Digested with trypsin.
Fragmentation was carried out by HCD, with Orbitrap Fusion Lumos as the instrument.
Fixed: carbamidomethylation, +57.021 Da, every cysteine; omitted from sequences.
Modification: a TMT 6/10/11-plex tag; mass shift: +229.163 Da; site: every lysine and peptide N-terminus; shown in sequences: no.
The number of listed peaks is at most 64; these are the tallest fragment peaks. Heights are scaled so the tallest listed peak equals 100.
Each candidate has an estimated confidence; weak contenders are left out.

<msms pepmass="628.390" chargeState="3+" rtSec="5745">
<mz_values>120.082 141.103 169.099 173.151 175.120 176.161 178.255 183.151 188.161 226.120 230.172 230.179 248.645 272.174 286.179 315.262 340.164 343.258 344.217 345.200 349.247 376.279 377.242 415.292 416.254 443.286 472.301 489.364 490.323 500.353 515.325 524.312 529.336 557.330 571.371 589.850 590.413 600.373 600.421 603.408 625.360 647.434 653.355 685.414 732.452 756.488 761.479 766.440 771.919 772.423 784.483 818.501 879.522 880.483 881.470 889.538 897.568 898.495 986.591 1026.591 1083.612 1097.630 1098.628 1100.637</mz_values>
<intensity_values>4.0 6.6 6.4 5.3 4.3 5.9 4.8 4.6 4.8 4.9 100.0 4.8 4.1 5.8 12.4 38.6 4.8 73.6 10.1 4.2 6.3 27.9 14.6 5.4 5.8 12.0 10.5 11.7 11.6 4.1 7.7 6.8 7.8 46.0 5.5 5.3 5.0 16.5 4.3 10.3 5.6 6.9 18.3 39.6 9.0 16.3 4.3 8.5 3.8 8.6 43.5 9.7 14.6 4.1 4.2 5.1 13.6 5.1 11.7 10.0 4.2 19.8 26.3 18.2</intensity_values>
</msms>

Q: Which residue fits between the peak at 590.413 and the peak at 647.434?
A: For a gap of 57.021, the match is glycine (G), with residue mass 57.021.

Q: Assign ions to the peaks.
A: {"y1 +K": 376.28, "y2 +L": 489.36, "y3 +T": 590.41, "y4 +G": 647.43, "y5 +N": 761.48, "y6 +G": 818.50, "y7 +A": 889.54, "y8 +P": 986.59, "b1 +I": 343.26, "b2 +E": 472.30, "b3 +V": 571.37, "b5 +GG": 685.41, "b6 +V": 784.48, "b7 +I": 897.57, "a1": 315.26, "a6": 756.49, "internal-PAG": 226.12, "internal-PAGN": 340.16, "cleaved tag": 230.17}

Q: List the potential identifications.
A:
#1 IEVGGVIPAGNGTLK: 99%

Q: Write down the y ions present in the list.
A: y1, y2, y3, y4, y5, y6, y7 and y8.

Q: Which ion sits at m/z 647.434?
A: m/z 647.434 is assigned as y4, that is, the last 4 residues (GTLK), charge 1+.

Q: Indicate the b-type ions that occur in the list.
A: b1, b2, b3, b5, b6 and b7.